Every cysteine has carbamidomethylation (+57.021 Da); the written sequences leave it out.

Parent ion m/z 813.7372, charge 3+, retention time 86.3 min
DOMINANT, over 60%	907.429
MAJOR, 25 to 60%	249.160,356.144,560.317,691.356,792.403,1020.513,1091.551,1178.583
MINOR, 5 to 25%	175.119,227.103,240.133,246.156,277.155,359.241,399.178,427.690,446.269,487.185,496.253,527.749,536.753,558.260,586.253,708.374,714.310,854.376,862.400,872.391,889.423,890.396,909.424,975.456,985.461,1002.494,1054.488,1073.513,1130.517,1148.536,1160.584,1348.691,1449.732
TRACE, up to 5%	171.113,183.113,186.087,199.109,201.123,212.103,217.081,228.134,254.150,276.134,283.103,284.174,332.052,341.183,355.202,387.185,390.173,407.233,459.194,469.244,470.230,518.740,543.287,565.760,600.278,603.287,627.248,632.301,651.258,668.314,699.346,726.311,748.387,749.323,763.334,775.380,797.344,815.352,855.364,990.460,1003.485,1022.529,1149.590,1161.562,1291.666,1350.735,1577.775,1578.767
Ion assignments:
* 175.119 = y1+
* 246.156 = y2+
* 359.241 = y3+
* 446.269 = y4+
* 560.317 = y5+
* 691.356 = y6+
* 792.403 = y7+
* 907.429 = y8+
* 1020.513 = y9+
* 1091.551 = y10+
* 1178.583 = y11+
* 1291.666 = y12+
* 1348.691 = y13+
* 1449.732 = y14+
* 277.155 = b2+
* 763.334 = b6+
* 862.400 = b7+
* 990.460 = b8+
* 1148.536 = b10+
* 543.287 = y5-NH3+
* 775.380 = y7-NH3+
* 889.423 = y8-H2O+
* 890.396 = y8-NH3+
* 1002.494 = y9-H2O+
* 1003.485 = y9-NH3+
* 1161.562 = y11-NH3+
* 1130.517 = b10-H2O+
* 249.160 = a2+
* 171.113 = int. GI
* 183.113 = int. IS-H2O
* 199.109 = int. PE-CO
* 201.123 = int. IS
* 217.081 = int. DT
* 227.103 = int. PE
* 228.134 = int. VQ
* 356.144 = int. PEE
* 387.185 = int. SAID
* 487.185 = int. PEEM
* 586.253 = int. PEEMV
* 714.310 = int. PEEMVQ
Proposed peptides: {"IYPEEMVQTGISAIDTMNSIAR": "confident"}
Modified residues: none
Precursor mass error: +3.1 ppm
Share of listed intensity explained: 74%
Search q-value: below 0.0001
Organism: Dreissena polymorpha
Residues the ladder does not order: I1-Y2, P3-M6

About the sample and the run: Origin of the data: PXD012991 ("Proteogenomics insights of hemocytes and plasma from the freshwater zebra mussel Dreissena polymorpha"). The origin of the sample is Dreissena polymorpha. Enzyme: trypsin. Measured on Q Exactive.